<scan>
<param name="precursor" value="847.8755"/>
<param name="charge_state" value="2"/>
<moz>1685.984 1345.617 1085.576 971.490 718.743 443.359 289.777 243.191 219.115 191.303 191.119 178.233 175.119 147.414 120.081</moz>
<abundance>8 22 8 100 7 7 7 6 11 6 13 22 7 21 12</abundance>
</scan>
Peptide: AFMSDGDPNSQEQLR
Confidence: 90%
Theoretical neutral mass: 1693.7366 Da
Precursor mass error: -0.1 ppm
Share of listed intensity explained: 64%
Bond coverage: 4 of 14
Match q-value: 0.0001
Annotated peaks: 120.081 -> immonium F, 175.119 -> y1, 191.119 -> a2, 219.115 -> b2, 971.490 -> y8, 1345.617 -> y12

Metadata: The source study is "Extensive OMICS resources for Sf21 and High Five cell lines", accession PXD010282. Species in the dataset: Spodoptera frugiperda and Trichoplusia ni. Sample conditions: strain: High Five; material: cells; extract: tryptic peptides, high pH reversed-phase prefractionated; method: MaxQuant Andromeda peak list, HCD FTMS. Peptides were generated by digestion with trypsin. These are deconvoluted peaks, so an ion of higher charge, the precursor included, can appear at its 1+ m/z.